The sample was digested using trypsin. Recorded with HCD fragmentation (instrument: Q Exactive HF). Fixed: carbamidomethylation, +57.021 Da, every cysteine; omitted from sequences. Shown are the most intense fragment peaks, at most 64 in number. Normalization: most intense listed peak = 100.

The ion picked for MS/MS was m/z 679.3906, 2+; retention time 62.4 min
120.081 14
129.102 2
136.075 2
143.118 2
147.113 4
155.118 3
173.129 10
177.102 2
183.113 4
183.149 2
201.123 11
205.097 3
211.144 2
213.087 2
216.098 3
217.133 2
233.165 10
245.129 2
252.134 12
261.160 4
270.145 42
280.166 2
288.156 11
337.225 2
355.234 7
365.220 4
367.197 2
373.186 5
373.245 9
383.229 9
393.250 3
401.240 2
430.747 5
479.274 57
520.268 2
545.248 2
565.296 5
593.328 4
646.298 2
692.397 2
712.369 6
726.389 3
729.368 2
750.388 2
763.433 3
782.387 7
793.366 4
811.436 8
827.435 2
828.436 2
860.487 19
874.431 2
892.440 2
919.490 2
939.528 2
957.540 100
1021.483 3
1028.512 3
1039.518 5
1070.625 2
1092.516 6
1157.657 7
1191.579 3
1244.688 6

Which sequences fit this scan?
* ISSLPPAVAEFVK, high

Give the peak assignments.
120.081: imm(F)
129.102: y1-H2O
147.113: y1
173.129: a2
183.113: b2-H2O
183.149: internal LP-CO
201.123: b2
211.144: internal LP
270.145: b3-H2O
288.156: b3
365.220: internal PPAV
373.245: a4
383.229: b4-H2O
393.250: y3
401.240: b4
430.747: y8^2
479.274: y9^2
565.296: internal PPAVAE
593.328: y5
692.397: y6
763.433: y7
860.487: y8
939.528: y9-H2O
957.540: y9
1070.625: y10
1157.657: y11
1244.688: y12